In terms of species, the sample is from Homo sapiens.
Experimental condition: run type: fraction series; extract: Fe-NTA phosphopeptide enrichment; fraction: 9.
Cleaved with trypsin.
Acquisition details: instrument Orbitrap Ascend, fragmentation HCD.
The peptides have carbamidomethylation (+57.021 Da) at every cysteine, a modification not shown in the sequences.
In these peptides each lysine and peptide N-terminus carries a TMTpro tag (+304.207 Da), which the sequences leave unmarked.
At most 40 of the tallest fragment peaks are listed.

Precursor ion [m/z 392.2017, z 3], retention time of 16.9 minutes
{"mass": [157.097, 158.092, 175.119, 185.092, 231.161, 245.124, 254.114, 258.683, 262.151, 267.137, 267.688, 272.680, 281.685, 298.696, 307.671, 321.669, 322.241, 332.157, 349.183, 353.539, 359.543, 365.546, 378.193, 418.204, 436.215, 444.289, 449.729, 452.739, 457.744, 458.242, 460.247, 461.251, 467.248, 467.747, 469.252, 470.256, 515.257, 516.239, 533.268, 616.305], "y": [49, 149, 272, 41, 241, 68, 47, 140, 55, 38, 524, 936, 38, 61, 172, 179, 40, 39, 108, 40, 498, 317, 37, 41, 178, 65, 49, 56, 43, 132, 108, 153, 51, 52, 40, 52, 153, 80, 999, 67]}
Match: RT[+79.9663]PSSSR (secure)
Modifications: phosphorylation on T2
Calculated mass: 1173.5828 Da
Mass error: +0.4 ppm
Intensity explained: 65%
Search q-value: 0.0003
From protein: Serine/arginine-rich splicing factor 11 (SRSF11, Q05519)
Position in protein: 259-265
Protein's organism: Homo sapiens
Measured neutral mass: 1173.583 Da
Identified fragments: 157.097 = int PS-CO, 158.092 = y1-NH3, 175.119 = y1, 185.092 = int PS, 231.161 = b1²⁺, 245.124 = y2-NH3, 262.151 = y2, 267.137 = y5²⁺, 272.680 = b2-H3PO4²⁺, 321.669 = b2²⁺, 332.157 = y3-NH3, 349.183 = y3, 359.543 = precursor-H3PO4³⁺, 418.204 = y4-H2O, 436.215 = y4, 515.257 = y5-H2O, 516.239 = y5-NH3, 533.268 = y5, 616.305 = y6-H3PO4